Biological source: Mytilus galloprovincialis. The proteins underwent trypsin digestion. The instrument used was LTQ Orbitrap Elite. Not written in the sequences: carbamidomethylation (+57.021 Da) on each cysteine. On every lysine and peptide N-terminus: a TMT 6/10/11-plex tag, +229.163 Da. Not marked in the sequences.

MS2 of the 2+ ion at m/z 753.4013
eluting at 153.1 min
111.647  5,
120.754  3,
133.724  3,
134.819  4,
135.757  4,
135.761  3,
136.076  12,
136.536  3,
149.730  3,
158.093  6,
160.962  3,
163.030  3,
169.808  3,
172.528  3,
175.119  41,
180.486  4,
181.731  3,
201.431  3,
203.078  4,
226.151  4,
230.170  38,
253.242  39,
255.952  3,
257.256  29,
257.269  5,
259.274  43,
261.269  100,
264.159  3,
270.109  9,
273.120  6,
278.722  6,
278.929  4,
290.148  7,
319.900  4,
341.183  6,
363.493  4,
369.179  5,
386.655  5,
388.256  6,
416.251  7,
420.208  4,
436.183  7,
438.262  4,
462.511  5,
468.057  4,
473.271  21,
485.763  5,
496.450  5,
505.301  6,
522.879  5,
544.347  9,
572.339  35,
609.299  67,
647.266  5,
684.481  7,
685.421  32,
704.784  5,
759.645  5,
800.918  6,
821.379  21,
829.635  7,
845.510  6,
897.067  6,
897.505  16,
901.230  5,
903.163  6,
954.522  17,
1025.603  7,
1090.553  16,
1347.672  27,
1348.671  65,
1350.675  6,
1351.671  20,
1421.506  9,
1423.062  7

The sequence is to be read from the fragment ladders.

Precursor (2+) at m/z 753.4013: neutral mass 1504.788 Da.

Take water plus a proton (19.018) as the start and read the y series from the C-terminus:
y1 175.119: +156.101 = R
y2 290.148: +115.029 = D
y? 609.299: +319.151 = a gap that may be R + Y (this step gives no order)
y? 821.379: +212.080 = a gap that may be D + P (this step gives no order)
y? 1090.553: +269.174 = a gap that may be L/I + R (this step gives no order)
Beyond the last y ion, up to the whole peptide (MH+): 415.24 = W with the terminal +229.16

The b series goes from the N-terminus, and its starting value is a proton (1.007):
b1 416.251: +415.244 = W with the terminal +229.16
b2 473.271: +57.020 = G
b3 572.339: +99.068 = V
b4 685.421: +113.082 = L/I
b6 897.505: +212.084 = a gap that may be D + P (this step gives no order)
b7 954.522: +57.017 = G

Across the two ladders, b 954.522 to the complement of y 290.148: 262.13 = a gap that may be V + Y (this step gives no order)

What the steps support is WGVL(212.084 Da)G(262.13 Da)DR; they leave the rest open. I and L are not distinguished.

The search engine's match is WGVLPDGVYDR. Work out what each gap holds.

The gap of 212.084 is PD, calculated 212.080.
The gap of 262.13 is VY, calculated 262.132.
Peptide mass: 1504.788 Da (calculated).

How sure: 99%
Interpreted peaks: 175.119 y1+; 290.148 y2+; 609.299 y5+; 821.379 y7+; 1090.553 y10+; 416.251 b1+; 473.271 b2+; 572.339 b3+; 685.421 b4+; 897.505 b6+; 954.522 b7+; 158.093 y1-NH3+; 273.120 y2-NH3+; 436.183 y3-NH3+; 388.256 a1+; 544.347 a3+; 270.109 internal-PDG; 369.179 internal-PDGV; 647.266 internal-PDGVYD; 136.076 imm. Y; 230.170 intact tag